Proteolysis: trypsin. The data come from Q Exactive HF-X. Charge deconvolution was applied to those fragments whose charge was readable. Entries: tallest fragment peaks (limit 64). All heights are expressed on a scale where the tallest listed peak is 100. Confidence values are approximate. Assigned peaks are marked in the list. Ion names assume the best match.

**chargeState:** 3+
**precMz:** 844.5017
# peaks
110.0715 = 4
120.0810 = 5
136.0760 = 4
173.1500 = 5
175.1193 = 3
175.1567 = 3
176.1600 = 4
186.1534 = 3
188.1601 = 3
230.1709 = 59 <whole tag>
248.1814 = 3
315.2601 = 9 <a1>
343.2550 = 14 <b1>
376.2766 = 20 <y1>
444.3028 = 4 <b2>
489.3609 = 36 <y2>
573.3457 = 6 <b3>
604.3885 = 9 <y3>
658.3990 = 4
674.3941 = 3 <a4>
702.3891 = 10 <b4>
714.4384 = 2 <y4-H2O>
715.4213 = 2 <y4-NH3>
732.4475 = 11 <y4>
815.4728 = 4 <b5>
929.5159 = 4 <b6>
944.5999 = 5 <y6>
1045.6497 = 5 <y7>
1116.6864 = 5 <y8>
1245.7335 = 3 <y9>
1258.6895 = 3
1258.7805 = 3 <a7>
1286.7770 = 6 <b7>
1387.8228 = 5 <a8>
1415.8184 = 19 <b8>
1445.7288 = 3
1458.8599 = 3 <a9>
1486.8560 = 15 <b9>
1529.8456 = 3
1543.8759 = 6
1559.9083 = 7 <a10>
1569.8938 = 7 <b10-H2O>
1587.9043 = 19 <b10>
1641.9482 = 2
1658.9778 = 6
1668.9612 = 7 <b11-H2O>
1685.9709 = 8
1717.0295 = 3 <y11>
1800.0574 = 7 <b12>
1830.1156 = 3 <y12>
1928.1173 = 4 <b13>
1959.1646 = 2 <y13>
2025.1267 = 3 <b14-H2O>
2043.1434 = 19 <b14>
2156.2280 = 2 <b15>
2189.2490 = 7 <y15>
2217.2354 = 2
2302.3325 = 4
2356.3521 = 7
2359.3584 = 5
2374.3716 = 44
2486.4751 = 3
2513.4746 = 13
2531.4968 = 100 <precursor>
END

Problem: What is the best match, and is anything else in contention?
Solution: [TMT6plex]-LTEELNK[TMT6plex]EATVIQDLK[TMT6plex]
How sure: 99%

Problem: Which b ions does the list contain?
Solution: b1, b2, b3, b4, b5, b6, b7, b8, b9, b10, b12, b13, b14 and b15.

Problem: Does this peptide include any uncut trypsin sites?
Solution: The peptide has 1, after K7.

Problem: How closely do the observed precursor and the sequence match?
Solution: Against the calculated m/z of 844.5015, the error is +0.2 ppm.